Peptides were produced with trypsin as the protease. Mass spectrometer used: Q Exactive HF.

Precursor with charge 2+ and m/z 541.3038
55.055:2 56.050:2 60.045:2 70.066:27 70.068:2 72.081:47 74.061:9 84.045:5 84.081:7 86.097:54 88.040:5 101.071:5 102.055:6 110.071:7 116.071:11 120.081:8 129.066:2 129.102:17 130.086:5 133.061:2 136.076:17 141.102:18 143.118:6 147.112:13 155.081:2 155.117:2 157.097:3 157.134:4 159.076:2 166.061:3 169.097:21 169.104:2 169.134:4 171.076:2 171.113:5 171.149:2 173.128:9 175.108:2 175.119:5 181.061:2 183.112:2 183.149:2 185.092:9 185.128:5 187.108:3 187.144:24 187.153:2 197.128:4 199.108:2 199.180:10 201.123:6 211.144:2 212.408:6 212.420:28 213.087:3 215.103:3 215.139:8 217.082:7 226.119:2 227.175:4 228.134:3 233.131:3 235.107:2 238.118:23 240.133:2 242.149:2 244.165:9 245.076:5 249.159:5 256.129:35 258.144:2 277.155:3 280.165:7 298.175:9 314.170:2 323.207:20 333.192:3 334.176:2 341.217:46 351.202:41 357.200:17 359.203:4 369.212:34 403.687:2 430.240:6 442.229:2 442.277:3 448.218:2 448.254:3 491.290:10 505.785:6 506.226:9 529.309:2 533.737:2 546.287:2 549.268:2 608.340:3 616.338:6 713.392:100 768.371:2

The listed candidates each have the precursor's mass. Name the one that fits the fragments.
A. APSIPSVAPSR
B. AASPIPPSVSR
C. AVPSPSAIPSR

A
b and y ions matched in the spectrum: 11 for A, 3 for B and 4 for C.

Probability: 99%
Matched peaks:
60.045,immonium S
70.066,immonium P
72.081,immonium V
86.097,immonium L/I
141.102,a2
143.118,internal VA-CO
157.097,internal PS-CO
169.097,b2
171.113,internal VA
173.128,internal SI-CO
175.119,y1
183.112,internal SI-H2O
183.149,internal IP-CO
185.092,internal PS
187.108,internal SV
201.123,internal SI
211.144,internal IP
228.134,a3
238.118,b3-H2O
240.133,internal SVA-H2O
256.129,b3
258.144,internal SVA
280.165,internal PSI-H2O
298.175,internal PSI
341.217,a4
351.202,b4-H2O
357.200,y7^2
359.203,y3
369.212,b4
430.240,y4
448.254,b5-H2O
505.785,y10^2
529.309,y5
616.338,y6
713.392,y7